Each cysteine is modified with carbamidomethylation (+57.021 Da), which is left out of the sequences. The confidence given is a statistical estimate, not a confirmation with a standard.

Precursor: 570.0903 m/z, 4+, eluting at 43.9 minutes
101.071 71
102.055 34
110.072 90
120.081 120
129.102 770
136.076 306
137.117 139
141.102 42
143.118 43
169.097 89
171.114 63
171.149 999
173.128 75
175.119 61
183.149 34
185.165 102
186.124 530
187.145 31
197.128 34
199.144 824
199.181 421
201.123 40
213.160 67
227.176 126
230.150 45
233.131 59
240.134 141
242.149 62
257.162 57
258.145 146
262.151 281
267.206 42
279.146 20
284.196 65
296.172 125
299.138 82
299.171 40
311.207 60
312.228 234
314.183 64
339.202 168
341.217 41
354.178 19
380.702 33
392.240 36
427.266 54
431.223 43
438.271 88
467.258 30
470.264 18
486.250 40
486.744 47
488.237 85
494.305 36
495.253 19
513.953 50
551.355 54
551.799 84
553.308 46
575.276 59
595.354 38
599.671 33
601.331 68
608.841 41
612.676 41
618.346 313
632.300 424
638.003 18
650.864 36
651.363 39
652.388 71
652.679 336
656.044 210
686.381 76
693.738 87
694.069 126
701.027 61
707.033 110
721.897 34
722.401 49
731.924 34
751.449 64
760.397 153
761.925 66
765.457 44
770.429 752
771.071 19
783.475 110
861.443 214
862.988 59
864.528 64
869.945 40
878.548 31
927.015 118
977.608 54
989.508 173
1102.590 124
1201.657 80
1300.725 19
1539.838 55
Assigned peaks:
m/z 175.119: y1
m/z 262.151: y2
m/z 575.276: y5
m/z 632.300: y6
m/z 760.397: y7
m/z 380.702: y7 2+
m/z 861.443: y8
m/z 431.223: y8 2+
m/z 989.508: y9
m/z 495.253: y9 2+
m/z 1102.590: y10
m/z 551.799: y10 2+
m/z 1201.657: y11
m/z 601.331: y11 2+
m/z 1300.725: y12
m/z 650.864: y12 2+
m/z 686.381: y13 2+
m/z 721.897: y14 2+
m/z 1539.838: y15
m/z 770.429: y15 2+
m/z 513.953: y15 3+
m/z 862.988: y17 2+
m/z 927.015: y19 2+
m/z 618.346: y19 3+
m/z 656.044: y20 3+
m/z 693.738: y21 3+
m/z 199.144: b2
m/z 312.228: b3
m/z 977.608: b11
m/z 486.250: y9-H2O 2+
m/z 486.744: y9-NH3 2+
m/z 761.925: y15-NH3 2+
m/z 171.149: a2
m/z 141.102: internal-PA-CO
m/z 143.118: internal-IG-CO
m/z 169.097: internal-PA
m/z 171.114: internal-IG
m/z 185.165: internal-VI-CO
m/z 186.124: internal-GK
m/z 199.181: internal-II-CO
m/z 213.160: internal-VI
m/z 227.176: internal-II
m/z 230.150: internal-TK
m/z 240.134: internal-PAA
m/z 242.149: internal-LQ
m/z 257.162: internal-AGK
m/z 284.196: internal-IIG
m/z 299.171: internal-IGAG
m/z 314.183: internal-GAGK
m/z 339.202: internal-PAAV
m/z 341.217: internal-VLQ
m/z 438.271: internal-PAAVV
m/z 551.355: internal-PAAVVL
m/z 101.071: immonium Q
m/z 102.055: immonium E
m/z 651.363: y12 2+ isotope
m/z 694.069: y21 3+ isotope
m/z 722.401: y14 2+ isotope
Suggested sequence: VVIIGAGKPAAVVLQTKGSPESR (99%)
Mods: none | Molecular formula: C101H177N29O30 | Theoretical neutral mass: 2276.3216 Da | Mass error: +4.6 ppm | Intensity explained: 70% | Organism: Homo sapiens

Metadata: Species sampled: Homo sapiens. The sample: strain: MCF-7; material: cell lysate; method: SILAC, Q Exactive; silac pair: MCF-7 vs MCF-7 control. Digestion enzyme: trypsin. Ions fragmented via HCD.